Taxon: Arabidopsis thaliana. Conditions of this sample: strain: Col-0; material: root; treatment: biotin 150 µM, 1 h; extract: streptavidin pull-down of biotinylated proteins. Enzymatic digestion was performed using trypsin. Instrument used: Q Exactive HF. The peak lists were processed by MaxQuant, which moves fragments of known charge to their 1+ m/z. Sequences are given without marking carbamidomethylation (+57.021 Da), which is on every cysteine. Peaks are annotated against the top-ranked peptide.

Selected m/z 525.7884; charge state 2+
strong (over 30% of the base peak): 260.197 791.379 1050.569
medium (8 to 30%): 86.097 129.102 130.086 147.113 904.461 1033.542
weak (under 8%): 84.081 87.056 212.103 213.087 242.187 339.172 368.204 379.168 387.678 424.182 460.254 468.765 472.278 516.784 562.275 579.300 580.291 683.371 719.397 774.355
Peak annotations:
| m/z | ion |
|---|---|
| 147.113 | y1 +K |
| 260.197 | y2 +I |
| 472.278 | y4 +PD |
| 683.371 | y6 +PN |
| 468.765 | y8(2+) +PR |
| 212.103 | b2 +NP |
| 368.204 | b3 +R |
| 579.300 | b5 +PN |
| 791.379 | b7 +PD |
| 904.461 | b8 +I |
| 129.102 | y1-18 |
| 130.086 | y1-17 |
| 242.187 | y2-18 |
| 460.254 | y8-17(2+) |
| 562.275 | b5-17 |
| 774.355 | b7-17 |
| 387.678 | b7-17(2+) |
| 87.056 | a1 |
| 516.784 | prec-18(2+) |
| 1050.569 | prec |
| 213.087 | PD internal |
| 424.182 | PNPD internal |
| 84.081 | imm K-17 |
| 86.097 | imm L/I |
Assignment: NPRPNPDIK
Est. probability: 0.99
PTMs: none; Chemical formula: C45H75N15O14; Precursor mass error: +0.4 ppm; Matched intensity: 94%; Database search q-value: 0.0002; Residues whose order the peaks leave open: P4-N5, P6-D7